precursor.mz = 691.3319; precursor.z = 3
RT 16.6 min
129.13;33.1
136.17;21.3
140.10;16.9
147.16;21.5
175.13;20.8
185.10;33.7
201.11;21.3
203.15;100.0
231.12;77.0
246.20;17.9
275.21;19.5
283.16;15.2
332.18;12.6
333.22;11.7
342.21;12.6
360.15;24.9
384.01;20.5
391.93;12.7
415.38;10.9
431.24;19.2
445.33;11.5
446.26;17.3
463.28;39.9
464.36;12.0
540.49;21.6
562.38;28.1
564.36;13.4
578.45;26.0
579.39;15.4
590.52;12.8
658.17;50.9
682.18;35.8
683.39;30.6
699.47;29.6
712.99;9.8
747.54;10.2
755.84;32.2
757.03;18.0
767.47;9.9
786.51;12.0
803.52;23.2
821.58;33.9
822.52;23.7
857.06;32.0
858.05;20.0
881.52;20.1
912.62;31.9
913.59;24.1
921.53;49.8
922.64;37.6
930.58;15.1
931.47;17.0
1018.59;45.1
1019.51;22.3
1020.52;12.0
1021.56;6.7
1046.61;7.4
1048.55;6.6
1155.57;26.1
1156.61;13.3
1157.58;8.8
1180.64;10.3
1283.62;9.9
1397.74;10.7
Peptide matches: {"TEEAMLNQHSQLQVSSNR": "99%"}
PTMs: none | Calculated monoisotopic mass: 2070.9753 Da | Precursor error: -0.7 ppm | Source protein: Prickle-like protein 2 (Prickle2, Q80Y24) | Protein positions: 347-364 | Observed mass: 2070.974 Da | Stretches of unproven order: T1-E2, M5-L6, L12-Q13, S15-N17
Peak assignments: 203.15: a2+; 231.12: b2+; 921.53: y16++; 1018.59: y9+; 463.28: y4+; 821.58: y14++; 755.84: b13++ or y13++; 857.06: y15++; 912.62: y16-H2O++; 699.47: y12++; 562.38: y5+; 1155.57: y10+; 578.45: y10++; 360.15: b3+; 803.52: y7+; 1019.51: y9+ isotope; 175.13: y1+; 431.24: b4+; 446.26: y4-NH3+; 931.47: y8+; 1156.61: y10+ isotope; 332.18: a3+; 342.21: b3-H2O+; 464.36: y4+ isotope; 786.51: y7-NH3+; 445.33: y4-H2O+; 1397.74: y12+; 1283.62: y11+

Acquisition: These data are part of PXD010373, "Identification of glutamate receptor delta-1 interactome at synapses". The specimen is from Mus musculus. Protein digestion was performed with trypsin. Spectra were acquired by HCD fragmentation; the instrument was Orbitrap Fusion Lumos. The fragment scans are low resolution (about ±0.5 m/z).